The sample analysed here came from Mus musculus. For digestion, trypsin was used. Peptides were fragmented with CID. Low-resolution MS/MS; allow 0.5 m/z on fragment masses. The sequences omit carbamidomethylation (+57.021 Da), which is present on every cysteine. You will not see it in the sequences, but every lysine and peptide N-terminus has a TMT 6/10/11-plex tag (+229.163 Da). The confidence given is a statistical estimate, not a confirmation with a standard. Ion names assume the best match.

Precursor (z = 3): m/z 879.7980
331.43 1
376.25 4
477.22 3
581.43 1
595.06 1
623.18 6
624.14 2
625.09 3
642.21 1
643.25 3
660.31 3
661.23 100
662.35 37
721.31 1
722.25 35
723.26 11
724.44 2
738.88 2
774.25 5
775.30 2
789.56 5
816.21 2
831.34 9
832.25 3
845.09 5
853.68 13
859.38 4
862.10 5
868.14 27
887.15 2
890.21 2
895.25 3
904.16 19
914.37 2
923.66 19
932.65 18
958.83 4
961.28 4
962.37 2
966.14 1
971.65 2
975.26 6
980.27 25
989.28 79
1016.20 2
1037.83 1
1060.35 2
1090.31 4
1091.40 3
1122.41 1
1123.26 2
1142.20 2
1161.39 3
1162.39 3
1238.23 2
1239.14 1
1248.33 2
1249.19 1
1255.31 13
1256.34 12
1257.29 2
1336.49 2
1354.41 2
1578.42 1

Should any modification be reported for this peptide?
None.

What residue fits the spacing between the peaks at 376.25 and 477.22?
A difference of 100.97 is observed; it matches threonine (T), residue mass 101.05.

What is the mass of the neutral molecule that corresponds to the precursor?
2636.372 Da, where the mass equals 3 times (m/z − 1.00728).

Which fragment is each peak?
y(1)	376.25
y(2)	477.22
y(4)	661.23
y(6)	831.34
y(17)²⁺	958.83
b(3)	623.18
b(4)	722.25
b(7)	961.28
b(8)	1090.31
b(9)	1161.39
b(13)²⁺	789.56
b(14)²⁺	853.68
b(15)²⁺	904.16
b(17)²⁺	989.28
b(16)²⁺ or y(7)	932.65
b(17)-H2O²⁺ or b(17)-NH3²⁺	980.27
b(3) M+1	624.14
y(4) M+1	662.35
b(4) M+1	723.26
y(6) M+1	832.25
b(7) M+1	962.37
b(8) M+1	1091.40

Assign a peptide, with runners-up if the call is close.
- ETYVPAAEASSNQQTGLPSTK | very high

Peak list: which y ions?
y1, y2, y4, y6 and y17.

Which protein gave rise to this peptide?
RNA-binding protein 5 (Rbm5, Q91YE7), residues 503 to 523.

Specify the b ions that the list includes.
b3, b4, b7, b8, b9, b13, b14, b15 and b17.

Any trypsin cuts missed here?
Missed sites: 0.